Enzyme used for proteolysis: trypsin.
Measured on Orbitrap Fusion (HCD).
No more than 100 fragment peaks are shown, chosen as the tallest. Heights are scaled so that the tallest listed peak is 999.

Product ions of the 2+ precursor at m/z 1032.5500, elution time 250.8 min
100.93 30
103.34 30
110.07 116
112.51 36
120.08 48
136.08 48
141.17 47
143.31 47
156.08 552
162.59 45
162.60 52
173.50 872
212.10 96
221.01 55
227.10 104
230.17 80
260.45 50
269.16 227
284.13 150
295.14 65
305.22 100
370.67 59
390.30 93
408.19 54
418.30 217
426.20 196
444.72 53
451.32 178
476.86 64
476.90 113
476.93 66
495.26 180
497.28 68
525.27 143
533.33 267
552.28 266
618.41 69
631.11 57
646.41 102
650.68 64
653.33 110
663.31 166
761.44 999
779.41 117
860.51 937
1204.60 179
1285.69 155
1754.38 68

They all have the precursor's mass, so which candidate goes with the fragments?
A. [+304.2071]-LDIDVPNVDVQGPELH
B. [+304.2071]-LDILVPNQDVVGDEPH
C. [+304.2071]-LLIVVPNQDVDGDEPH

Answer: A

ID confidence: 99%
Labelled peaks:
  761.44 b4
  860.51 b5
  156.08 y1
  533.33 b2
  552.28 y5
  269.16 y2
  418.30 b1
  426.20 int(DVPN)
  495.26 y4
  1204.60 y11
  663.31 y6-NH3
  1285.69 b9
  284.13 int(GPE)
  525.27 int(PNVDV)
  779.41 y7
  110.07 immonium H
  653.33 int(PNVDVQ)
  227.10 int(PE)
  646.41 b3
  305.22 intact tag
  212.10 int(PN)
  390.30 a1
  618.41 a3